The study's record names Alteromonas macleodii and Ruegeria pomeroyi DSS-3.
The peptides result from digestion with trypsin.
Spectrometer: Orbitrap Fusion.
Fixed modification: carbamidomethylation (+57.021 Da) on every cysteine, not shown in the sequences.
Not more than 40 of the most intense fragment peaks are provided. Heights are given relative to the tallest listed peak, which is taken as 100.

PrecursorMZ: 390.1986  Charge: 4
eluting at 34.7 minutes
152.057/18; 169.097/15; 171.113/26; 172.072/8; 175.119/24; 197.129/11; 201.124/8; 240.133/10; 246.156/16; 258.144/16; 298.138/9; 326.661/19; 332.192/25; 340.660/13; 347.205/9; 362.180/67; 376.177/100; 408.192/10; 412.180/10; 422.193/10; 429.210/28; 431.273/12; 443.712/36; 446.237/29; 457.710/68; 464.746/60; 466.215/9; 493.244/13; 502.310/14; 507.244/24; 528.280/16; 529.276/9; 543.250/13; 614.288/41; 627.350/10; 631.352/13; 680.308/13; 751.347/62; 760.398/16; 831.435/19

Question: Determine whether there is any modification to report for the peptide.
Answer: No, nothing to report.

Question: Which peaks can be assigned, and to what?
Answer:
mz,ion
332.192,y3+
446.237,y4+
171.113,b2+
614.288,b6+
751.347,b7+
376.177,b7++
457.710,b8++
507.244,b9++
258.144,y2-NH3+
429.210,y4-NH3+
528.280,y5-NH3+
627.350,y6-NH3+
172.072,internal NG

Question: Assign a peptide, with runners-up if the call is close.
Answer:
#1 AVRDGDHYVVNGQK (confidence 99%)

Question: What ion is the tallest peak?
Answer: m/z 376.177 is due to b7++, that is, the first 7 residues (AVRDGDH), charge 2+.

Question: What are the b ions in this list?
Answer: b2, b6, b7, b8 and b9.

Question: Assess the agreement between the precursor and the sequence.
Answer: The calculated m/z equals 390.1997; accordingly, the error equals -2.7 ppm.

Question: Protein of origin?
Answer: Acyl-CoA dehydrogenase family protein (SPO0774, Q5LVC8, Ruegeria pomeroyi), residues 144 to 157.